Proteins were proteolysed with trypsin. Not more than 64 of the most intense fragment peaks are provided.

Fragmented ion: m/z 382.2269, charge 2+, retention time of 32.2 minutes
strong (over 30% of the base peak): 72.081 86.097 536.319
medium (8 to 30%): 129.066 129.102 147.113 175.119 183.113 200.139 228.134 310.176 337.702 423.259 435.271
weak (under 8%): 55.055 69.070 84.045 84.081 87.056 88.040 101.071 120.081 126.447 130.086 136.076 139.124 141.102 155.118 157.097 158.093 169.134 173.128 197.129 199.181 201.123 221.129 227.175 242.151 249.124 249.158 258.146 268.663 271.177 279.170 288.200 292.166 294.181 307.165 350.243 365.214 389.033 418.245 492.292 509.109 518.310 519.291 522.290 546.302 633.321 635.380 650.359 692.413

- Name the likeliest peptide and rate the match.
  AGVTFLR (99%)

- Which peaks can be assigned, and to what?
  72.081 is imm V | 86.097 is imm L/I | 101.071 is a2 | 120.081 is imm F | 129.066 is b2 | 129.102 is int(GV-CO) | 157.097 is int(GV) | 158.093 is y1-NH3 | 173.128 is int(VT-CO) | 175.119 is y1 | 183.113 is int(VT-H2O) | 200.139 is a3 | 201.123 is int(VT) | 221.129 is int(TF-CO) | 228.134 is b3 | 249.124 is int(TF) | 258.146 is int(GVT) | 268.663 is y4++ | 271.177 is y2-NH3 | 288.200 is y2 | 337.702 is y6-H2O++ | 418.245 is y3-NH3 | 435.271 is y3 | 518.310 is y4-H2O | 519.291 is y4-NH3 | 536.319 is y4 | 692.413 is y6

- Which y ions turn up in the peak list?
  y1, y2, y3, y4 and y6.